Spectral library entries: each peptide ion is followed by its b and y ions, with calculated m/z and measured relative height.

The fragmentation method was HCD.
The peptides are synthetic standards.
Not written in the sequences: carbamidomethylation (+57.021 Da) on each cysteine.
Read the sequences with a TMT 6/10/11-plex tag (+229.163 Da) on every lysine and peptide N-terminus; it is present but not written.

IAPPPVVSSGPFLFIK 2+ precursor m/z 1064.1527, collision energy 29
343.254 ... 0.16 (b(1)+)
376.276 ... 0.09 (y(1)+)
414.291 ... 0.53 (b(2)+)
489.360 ... 0.02 (y(2)+)
511.344 ... 0.08 (b(3)+)
636.428 ... 0.02 (y(3)+)
760.458 ... 0.02 (y(12)++)
804.518 ... 0.04 (b(6)+)
808.984 ... 0.12 (y(13)++)
857.511 ... 1.00 (y(14)++)
893.029 ... 0.19 (y(15)++)
903.586 ... 0.05 (b(7)+)
993.633 ... 0.02 (y(6)+)
1050.655 ... 0.02 (y(7)+)
1137.687 ... 0.02 (y(8)+)
1224.719 ... 0.07 (y(9)+)
1323.787 ... 0.05 (y(10)+)
1519.909 ... 0.06 (y(12)+)
1616.961 ... 0.11 (y(13)+)
1714.014 ... 0.36 (y(14)+)
1752.030 ... 0.02 (b(15)+)
1785.051 ... 0.08 (y(15)+)

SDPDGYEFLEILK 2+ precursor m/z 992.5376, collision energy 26
317.202 ... 0.05 (b(1)+)
376.276 ... 0.20 (y(1)+)
432.229 ... 1.00 (b(2)+)
489.360 ... 0.13 (y(2)+)
602.444 ... 0.11 (y(3)+)
644.309 ... 0.44 (b(4)+)
701.330 ... 0.02 (b(5)+)
731.486 ... 0.06 (y(4)+)
776.927 ... 0.02 (y(11)++)
834.440 ... 0.01 (y(12)++)
844.570 ... 0.05 (y(5)+)
864.394 ... 0.04 (b(6)+)
1120.682 ... 0.04 (y(7)+)
1140.505 ... 0.05 (b(8)+)
1253.589 ... 0.04 (b(9)+)
1283.745 ... 0.02 (y(8)+)
1340.766 ... 0.30 (y(9)+)
1382.631 ... 0.09 (b(10)+)
1495.715 ... 0.06 (b(11)+)
1552.846 ... 0.50 (y(11)+)
1608.799 ... 0.07 (b(12)+)
1667.873 ... 0.02 (y(12)+)

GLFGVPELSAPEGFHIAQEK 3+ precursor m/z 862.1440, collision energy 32
287.192 ... 0.02 (b(1)+)
376.276 ... 0.15 (y(1)+)
400.276 ... 0.07 (b(2)+)
477.782 ... 0.27 (y(6)++)
505.318 ... 0.12 (y(2)+)
547.344 ... 0.07 (b(3)+)
551.316 ... 0.05 (y(7)++)
579.827 ... 0.17 (y(8)++)
604.366 ... 0.14 (b(4)+)
633.377 ... 0.23 (y(3)+)
644.348 ... 0.01 (y(9)++)
692.875 ... 0.72 (y(10)++)
703.434 ... 1.00 (b(5)+)
704.414 ... 0.98 (y(4)+)
728.393 ... 0.15 (y(11)++)
771.909 ... 0.08 (y(12)++)
817.498 ... 0.41 (y(5)+)
828.451 ... 0.08 (y(13)++)
884.467 ... 0.54 (b(15)++)
929.529 ... 0.24 (b(7)+)
941.009 ... 0.25 (b(16)++)
941.499 ... 0.45 (y(15)++)
954.557 ... 0.19 (y(6)+)
976.528 ... 0.13 (b(17)++)
991.033 ... 0.01 (y(16)++)
1019.544 ... 0.03 (y(17)++)
1040.557 ... 0.05 (b(18)++)
1042.613 ... 0.11 (b(8)+)
1093.078 ... 0.02 (y(18)++)
1101.625 ... 0.04 (y(7)+)
1105.078 ... 0.05 (b(19)++)
1129.646 ... 0.14 (b(9)+)
1158.647 ... 0.07 (y(8)+)
1200.683 ... 0.33 (b(10)+)
1287.689 ... 0.03 (y(9)+)
1384.742 ... 0.29 (y(10)+)
1426.778 ... 0.05 (b(12)+)
1455.779 ... 0.03 (y(11)+)
1483.799 ... 0.04 (b(13)+)
1542.811 ... 0.04 (y(12)+)
1630.868 ... 0.10 (b(14)+)

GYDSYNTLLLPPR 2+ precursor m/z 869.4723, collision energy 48
175.119 ... 0.81 (y(1)+)
272.172 ... 0.23 (y(2)+)
287.192 ... 0.49 (b(1)+)
369.224 ... 0.50 (y(3)+)
450.255 ... 0.16 (b(2)+)
482.309 ... 0.11 (y(4)+)
565.282 ... 1.00 (b(3)+)
595.393 ... 0.04 (y(5)+)
652.314 ... 0.55 (b(4)+)
708.477 ... 0.02 (y(6)+)
815.377 ... 0.28 (b(5)+)
929.420 ... 0.34 (b(6)+)
1030.468 ... 0.10 (b(7)+)
1143.552 ... 0.02 (b(8)+)
1173.663 ... 0.02 (y(10)+)

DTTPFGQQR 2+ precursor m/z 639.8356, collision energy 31
175.119 ... 0.68 (y(1)+)
303.178 ... 0.10 (y(2)+)
345.197 ... 0.62 (b(1)+)
446.245 ... 0.35 (b(2)+)
488.258 ... 0.10 (y(4)+)
547.292 ... 0.94 (b(3)+)
635.326 ... 0.10 (y(5)+)
644.345 ... 0.05 (b(4)+)
732.379 ... 0.73 (y(6)+)
791.414 ... 0.59 (b(5)+)
833.426 ... 0.27 (y(7)+)
848.435 ... 0.46 (b(6)+)
934.474 ... 1.00 (y(8)+)
976.494 ... 0.44 (b(7)+)
1104.552 ... 0.37 (b(8)+)

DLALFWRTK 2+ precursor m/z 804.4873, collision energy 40
345.197 ... 1.00 (b(1)+)
376.276 ... 0.58 (y(1)+)
458.281 ... 0.42 (b(2)+)
477.323 ... 0.33 (y(2)+)
529.318 ... 0.69 (b(3)+)
632.392 ... 0.45 (y(8)++)
642.402 ... 0.51 (b(4)+)
789.471 ... 0.34 (b(5)+)
819.504 ... 0.13 (y(4)+)
966.572 ... 0.16 (y(5)+)
1079.656 ... 0.23 (y(6)+)
1150.693 ... 0.27 (y(7)+)
1263.777 ... 0.39 (y(8)+)

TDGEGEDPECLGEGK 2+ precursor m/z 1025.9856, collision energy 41
331.218 ... 0.15 (b(1)+)
376.276 ... 0.17 (y(1)+)
433.297 ... 0.47 (y(2)+)
446.245 ... 0.63 (b(2)+)
503.266 ... 0.11 (b(3)+)
562.340 ... 0.11 (y(3)+)
619.361 ... 0.32 (y(4)+)
632.309 ... 0.24 (b(4)+)
689.330 ... 0.11 (b(5)+)
732.445 ... 0.14 (y(5)+)
818.373 ... 0.18 (b(6)+)
892.476 ... 0.17 (y(6)+)
933.400 ... 1.00 (b(7)+)
1021.519 ... 0.05 (y(7)+)
1118.571 ... 0.64 (y(8)+)
1159.495 ... 0.06 (b(9)+)
1233.598 ... 0.03 (y(9)+)
1319.526 ... 0.03 (b(10)+)
1419.662 ... 0.01 (y(11)+)
1432.610 ... 0.01 (b(11)+)
1605.726 ... 0.03 (y(13)+)
1618.674 ... 0.01 (b(13)+)

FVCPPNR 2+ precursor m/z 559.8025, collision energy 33
175.119 ... 0.71 (y(1)+)
289.162 ... 0.02 (y(2)+)
377.239 ... 0.53 (b(1)+)
386.215 ... 0.04 (y(3)+)
476.307 ... 0.49 (b(2)+)
483.267 ... 0.35 (y(4)+)
636.338 ... 1.00 (b(3)+)
643.298 ... 0.26 (y(5)+)
733.390 ... 0.04 (b(4)+)
742.366 ... 0.32 (y(6)+)
944.486 ... 0.16 (b(6)+)

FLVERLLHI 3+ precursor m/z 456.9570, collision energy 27
132.102 ... 0.14 (y(1)+)
269.161 ... 0.09 (y(2)+)
326.219 ... 0.04 (y(5)++)
377.239 ... 0.02 (b(1)+)
437.771 ... 0.06 (b(5)++)
490.323 ... 0.06 (b(2)+)
494.313 ... 0.08 (b(6)++)
495.329 ... 0.01 (y(4)+)
550.855 ... 1.00 (b(7)++)
589.391 ... 0.02 (b(3)+)
619.385 ... 0.90 (b(8)++)
718.434 ... 0.02 (b(4)+)
780.473 ... 0.01 (y(6)+)
1100.703 ... 0.01 (b(7)+)

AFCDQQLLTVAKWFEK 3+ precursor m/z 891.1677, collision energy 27
301.207 ... 0.49 (b(1)+)
376.276 ... 0.84 (y(1)+)
448.276 ... 0.22 (b(2)+)
505.318 ... 0.38 (y(2)+)
598.366 ... 0.31 (y(5)++)
608.306 ... 0.11 (b(3)+)
633.884 ... 0.48 (y(6)++)
652.387 ... 0.45 (y(3)+)
683.418 ... 0.24 (y(7)++)
723.333 ... 0.86 (b(4)+)
790.484 ... 0.24 (y(9)++)
838.466 ... 0.69 (y(4)+)
847.026 ... 0.22 (y(10)++)
911.056 ... 0.17 (y(11)++)
917.518 ... 1.00 (b(12)++)
975.085 ... 0.93 (y(12)++)
979.451 ... 0.17 (b(6)+)
1010.558 ... 0.31 (b(13)++)
1032.598 ... 0.10 (y(13)++)
1084.092 ... 0.20 (b(14)++)
1092.535 ... 0.13 (b(7)+)
1112.614 ... 0.20 (y(14)++)
1186.148 ... 0.27 (y(15)++)
1266.761 ... 0.17 (y(6)+)

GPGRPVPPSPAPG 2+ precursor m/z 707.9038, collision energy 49
173.092 ... 1.00 (y(2)+)
244.129 ... 0.06 (y(3)+)
287.192 ... 0.20 (b(1)+)
341.182 ... 0.05 (y(4)+)
384.244 ... 0.03 (b(2)+)
397.248 ... 0.05 (b(6)++)
441.266 ... 0.10 (b(3)+)
445.774 ... 0.08 (b(7)++)
494.301 ... 0.04 (b(8)++)
537.817 ... 0.01 (b(9)++)
597.367 ... 0.06 (b(4)+)
622.320 ... 0.11 (y(7)+)
694.420 ... 0.03 (b(5)+)
793.488 ... 0.02 (b(6)+)

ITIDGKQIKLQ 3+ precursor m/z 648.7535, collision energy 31
343.254 ... 0.33 (b(1)+)
444.302 ... 0.07 (b(2)+)
543.850 ... 0.13 (b(6)++)
607.879 ... 0.13 (b(7)++)
617.418 ... 0.07 (y(3)+)
636.924 ... 1.00 (y(7)++)
672.413 ... 0.47 (b(4)+)
801.503 ... 0.20 (y(10)++)
858.561 ... 0.13 (y(5)+)

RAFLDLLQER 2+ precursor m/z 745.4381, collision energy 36
175.119 ... 0.51 (y(1)+)
304.162 ... 0.04 (y(2)+)
386.271 ... 0.18 (b(1)+)
416.748 ... 0.24 (b(5)++)
432.220 ... 0.04 (y(3)+)
457.308 ... 0.02 (b(2)+)
473.290 ... 0.08 (b(6)++)
529.832 ... 0.10 (b(7)++)
545.304 ... 0.04 (y(4)+)
593.861 ... 0.14 (b(8)++)
604.377 ... 0.04 (b(3)+)
658.388 ... 1.00 (y(5)+)
773.415 ... 0.06 (y(6)+)
832.488 ... 0.78 (b(5)+)
886.499 ... 0.04 (y(7)+)
945.572 ... 0.10 (b(6)+)
1033.568 ... 0.06 (y(8)+)
1058.656 ... 0.10 (b(7)+)
1104.605 ... 0.22 (y(9)+)
1186.715 ... 0.06 (b(8)+)
1315.757 ... 0.18 (b(9)+)